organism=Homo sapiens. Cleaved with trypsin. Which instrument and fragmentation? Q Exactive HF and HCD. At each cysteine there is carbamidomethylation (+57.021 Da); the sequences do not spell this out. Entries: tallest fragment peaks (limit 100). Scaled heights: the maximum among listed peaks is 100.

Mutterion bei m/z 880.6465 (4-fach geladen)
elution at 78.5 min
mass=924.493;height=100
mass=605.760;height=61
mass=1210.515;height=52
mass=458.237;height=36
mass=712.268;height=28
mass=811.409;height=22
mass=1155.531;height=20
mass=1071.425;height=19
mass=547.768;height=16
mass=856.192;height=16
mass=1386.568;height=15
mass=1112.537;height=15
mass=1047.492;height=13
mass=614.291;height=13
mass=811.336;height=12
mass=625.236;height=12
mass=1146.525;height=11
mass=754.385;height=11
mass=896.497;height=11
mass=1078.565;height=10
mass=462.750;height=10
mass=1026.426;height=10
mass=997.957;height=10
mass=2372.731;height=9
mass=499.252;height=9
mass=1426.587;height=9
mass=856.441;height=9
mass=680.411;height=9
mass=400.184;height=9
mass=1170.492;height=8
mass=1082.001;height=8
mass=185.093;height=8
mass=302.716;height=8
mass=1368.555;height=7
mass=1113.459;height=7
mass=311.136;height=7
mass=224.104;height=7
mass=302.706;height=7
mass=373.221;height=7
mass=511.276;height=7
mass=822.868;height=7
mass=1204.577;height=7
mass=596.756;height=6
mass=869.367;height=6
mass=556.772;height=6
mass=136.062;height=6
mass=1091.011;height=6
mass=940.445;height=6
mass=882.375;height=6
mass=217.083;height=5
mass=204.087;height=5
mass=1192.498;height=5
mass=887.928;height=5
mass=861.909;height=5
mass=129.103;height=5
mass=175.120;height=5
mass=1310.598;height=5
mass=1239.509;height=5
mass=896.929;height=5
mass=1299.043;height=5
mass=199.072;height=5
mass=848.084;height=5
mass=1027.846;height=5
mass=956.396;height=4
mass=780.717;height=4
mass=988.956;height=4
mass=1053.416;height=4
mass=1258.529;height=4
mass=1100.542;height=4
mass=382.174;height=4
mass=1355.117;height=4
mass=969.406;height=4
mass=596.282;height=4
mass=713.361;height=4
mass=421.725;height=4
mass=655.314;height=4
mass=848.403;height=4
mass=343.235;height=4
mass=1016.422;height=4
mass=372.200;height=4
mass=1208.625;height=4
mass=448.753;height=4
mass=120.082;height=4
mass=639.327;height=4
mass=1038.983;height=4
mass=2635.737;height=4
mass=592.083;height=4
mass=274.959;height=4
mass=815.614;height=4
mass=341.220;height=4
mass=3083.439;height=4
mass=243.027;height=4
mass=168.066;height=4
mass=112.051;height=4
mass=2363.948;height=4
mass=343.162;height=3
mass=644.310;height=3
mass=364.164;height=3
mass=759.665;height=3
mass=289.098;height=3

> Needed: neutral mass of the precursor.
Multiplying (m/z − 1.00728) by 4 gives a neutral mass of 3518.557 Da.

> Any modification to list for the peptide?
Yes (phosphorylation on S33).

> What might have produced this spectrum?
SAGRPDAVGLPGPGGSEDTASDVSEPSGSAVSS[+79.9663]PGER - secure

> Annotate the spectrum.
924.493: b10 | 605.760: y12(2+) | 1210.515: y12 | 458.237: y4 | 712.268: y6 | 811.409: b9 | 1155.531: b25(2+) | 1112.537: y12-H3PO4 | 1047.492: b23(2+) | 614.291: y6-H3PO4 | 811.336: y7 | 625.236: y5 | 1146.525: b25-H2O(2+) | 754.385: b8 | 896.497: a10 | 1078.565: b12 | 462.750: b10(2+) | 1026.426: y10 | 997.957: b22(2+) | 499.252: internal PSGSAV | 1426.587: y14 | 400.184: internal PSGSA | 1082.001: b24-H2O(2+) | 185.093: internal PS | 1113.459: y11 | 511.276: b11(2+) | 596.756: y12-H2O(2+) | 556.772: y12-H3PO4(2+) | 1091.011: b24(2+) | 940.445: b21(2+) | 882.375: y8 | 217.083: internal SE | 1192.498: y12-H2O | 887.928: b20-H2O(2+) | 175.120: y1 | 1310.598: b29-H2O(2+) | 896.929: b20(2+) | 199.072: internal SE-H2O | 988.956: b22-H2O(2+) | 1355.117: b30(2+) | 969.406: y9 | 713.361: y7-H3PO4 | 655.314: b7 | 372.200: b4 | 1038.983: b23-NH3(2+) | 341.220: internal AVGL | 343.162: internal DAVG

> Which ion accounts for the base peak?
m/z 924.493 is due to b10, that is, the first 10 residues (SAGRPDAVGL), charge 1+.